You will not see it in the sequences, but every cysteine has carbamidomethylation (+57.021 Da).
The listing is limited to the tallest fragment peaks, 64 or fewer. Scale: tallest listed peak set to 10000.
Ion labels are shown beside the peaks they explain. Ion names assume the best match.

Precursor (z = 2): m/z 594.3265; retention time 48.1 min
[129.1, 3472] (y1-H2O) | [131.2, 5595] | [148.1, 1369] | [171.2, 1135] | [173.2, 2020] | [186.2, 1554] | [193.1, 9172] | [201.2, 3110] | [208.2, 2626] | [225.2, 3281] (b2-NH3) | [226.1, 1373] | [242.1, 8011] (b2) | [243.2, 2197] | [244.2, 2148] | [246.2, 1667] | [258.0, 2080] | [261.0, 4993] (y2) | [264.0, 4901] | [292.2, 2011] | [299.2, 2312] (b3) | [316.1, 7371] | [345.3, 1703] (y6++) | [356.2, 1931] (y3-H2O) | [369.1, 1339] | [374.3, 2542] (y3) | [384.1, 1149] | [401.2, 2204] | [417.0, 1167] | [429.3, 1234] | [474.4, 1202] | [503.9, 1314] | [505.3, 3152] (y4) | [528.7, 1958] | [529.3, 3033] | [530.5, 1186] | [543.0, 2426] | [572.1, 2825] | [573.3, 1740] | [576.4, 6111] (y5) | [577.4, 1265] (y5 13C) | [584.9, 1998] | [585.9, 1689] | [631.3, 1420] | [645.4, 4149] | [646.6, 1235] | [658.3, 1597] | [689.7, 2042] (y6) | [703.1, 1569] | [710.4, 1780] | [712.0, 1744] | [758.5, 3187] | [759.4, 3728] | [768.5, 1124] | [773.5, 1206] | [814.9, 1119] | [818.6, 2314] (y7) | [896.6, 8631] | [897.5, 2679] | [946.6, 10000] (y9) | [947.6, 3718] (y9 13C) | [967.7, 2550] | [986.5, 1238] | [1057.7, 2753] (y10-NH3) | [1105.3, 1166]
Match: LQGAEIAMINK
Match confidence: 99%
Other contenders: n/a
PTMs: none
Chemical formula: C51H90N14O16S
Calculated mass: 1186.6380 Da
Precursor error: +0.4 ppm
Share of listed intensity explained: 34%
Bonds covered: 8 of 10
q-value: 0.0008
Precursor neutral mass: 1186.638 Da

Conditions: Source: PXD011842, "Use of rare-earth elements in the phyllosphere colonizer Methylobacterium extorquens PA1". The specimen is from Methylorubrum extorquens PA1. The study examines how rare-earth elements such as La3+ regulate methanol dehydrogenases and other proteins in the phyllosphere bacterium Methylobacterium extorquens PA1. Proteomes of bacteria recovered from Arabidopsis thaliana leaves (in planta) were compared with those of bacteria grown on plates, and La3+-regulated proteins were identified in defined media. The sample: strain: PA1; material: bacterial cells. Digestion was done with trypsin. How were the spectra acquired? On Orbitrap Fusion, using HCD. Low-resolution MS/MS; allow 0.5 m/z on fragment masses.